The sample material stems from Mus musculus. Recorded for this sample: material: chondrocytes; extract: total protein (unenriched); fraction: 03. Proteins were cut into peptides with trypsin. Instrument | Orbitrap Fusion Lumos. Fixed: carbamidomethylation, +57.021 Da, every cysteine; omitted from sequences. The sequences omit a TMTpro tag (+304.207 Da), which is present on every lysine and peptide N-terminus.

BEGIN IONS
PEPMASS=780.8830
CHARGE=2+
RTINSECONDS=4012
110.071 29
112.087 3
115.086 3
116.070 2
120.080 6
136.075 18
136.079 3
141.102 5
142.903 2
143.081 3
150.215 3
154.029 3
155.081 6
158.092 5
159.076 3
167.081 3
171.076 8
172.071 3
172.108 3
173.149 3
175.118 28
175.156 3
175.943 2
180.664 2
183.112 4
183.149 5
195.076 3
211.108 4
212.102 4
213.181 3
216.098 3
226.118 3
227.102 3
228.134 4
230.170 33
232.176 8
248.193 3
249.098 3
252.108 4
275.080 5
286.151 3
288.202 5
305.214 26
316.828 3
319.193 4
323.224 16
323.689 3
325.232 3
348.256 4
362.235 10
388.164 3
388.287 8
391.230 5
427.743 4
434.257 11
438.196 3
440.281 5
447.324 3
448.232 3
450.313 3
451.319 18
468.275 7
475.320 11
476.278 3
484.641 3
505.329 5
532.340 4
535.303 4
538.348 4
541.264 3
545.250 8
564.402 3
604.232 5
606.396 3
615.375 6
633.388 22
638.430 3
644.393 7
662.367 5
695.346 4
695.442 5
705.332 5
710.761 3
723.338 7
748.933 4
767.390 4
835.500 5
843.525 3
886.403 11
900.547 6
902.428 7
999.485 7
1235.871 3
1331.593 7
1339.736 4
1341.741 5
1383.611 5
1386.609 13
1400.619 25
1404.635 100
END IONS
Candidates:
#1 GNCSYLNCLR | 99%
Modifications: only the fixed ones; Molecular formula: C58[13C]7H106N18[15N]2O20S2; Calculated mass: 1559.7509 Da; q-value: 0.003; Taxon: Mus musculus; Observed mass: 1559.751 Da
Labelled peaks: 112.087: imm. R-17, 136.075: imm. Y, 158.092: y1-17, 175.118: y1, 288.202: y2, 305.214: whole tag, 362.235: b1, 448.232: y3, 476.278: b2, 545.250: y4-17, 695.346: a4, 705.332: b4-18, 723.338: b4, 886.403: b5, 999.485: b6